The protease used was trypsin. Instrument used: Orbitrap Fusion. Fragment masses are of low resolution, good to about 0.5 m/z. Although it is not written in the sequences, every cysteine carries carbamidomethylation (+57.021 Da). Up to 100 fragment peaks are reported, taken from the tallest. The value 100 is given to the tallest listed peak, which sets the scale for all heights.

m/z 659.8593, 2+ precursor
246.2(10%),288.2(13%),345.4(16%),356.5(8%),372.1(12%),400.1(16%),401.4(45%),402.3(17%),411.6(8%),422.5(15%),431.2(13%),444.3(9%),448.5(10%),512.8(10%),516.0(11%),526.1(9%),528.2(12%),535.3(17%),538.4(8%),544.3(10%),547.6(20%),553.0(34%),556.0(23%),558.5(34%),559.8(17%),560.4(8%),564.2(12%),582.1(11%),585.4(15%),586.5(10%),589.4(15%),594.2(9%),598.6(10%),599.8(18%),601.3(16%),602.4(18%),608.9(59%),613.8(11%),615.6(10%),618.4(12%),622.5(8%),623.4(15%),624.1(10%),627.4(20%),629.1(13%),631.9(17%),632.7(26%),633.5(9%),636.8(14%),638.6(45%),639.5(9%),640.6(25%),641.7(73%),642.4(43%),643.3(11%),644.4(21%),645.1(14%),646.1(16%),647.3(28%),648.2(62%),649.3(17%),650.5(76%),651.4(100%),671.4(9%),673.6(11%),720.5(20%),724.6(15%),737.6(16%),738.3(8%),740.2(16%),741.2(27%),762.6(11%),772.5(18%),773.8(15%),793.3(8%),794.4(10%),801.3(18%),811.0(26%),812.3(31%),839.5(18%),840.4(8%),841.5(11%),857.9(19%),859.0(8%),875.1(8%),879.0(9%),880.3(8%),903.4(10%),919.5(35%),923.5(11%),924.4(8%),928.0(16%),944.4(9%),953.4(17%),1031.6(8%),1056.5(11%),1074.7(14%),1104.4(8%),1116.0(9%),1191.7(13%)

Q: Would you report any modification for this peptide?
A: No.

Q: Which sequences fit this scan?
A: ITNAFDNVVVAR
Reliability: 0.98

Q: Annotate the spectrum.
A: 246.2: y2, 345.4: y3, 444.3: y4, 553.0: y10++, 644.4: b6-H2O, 650.5: p-H2O++, 772.5: y7, 919.5: y8, 1104.4: y10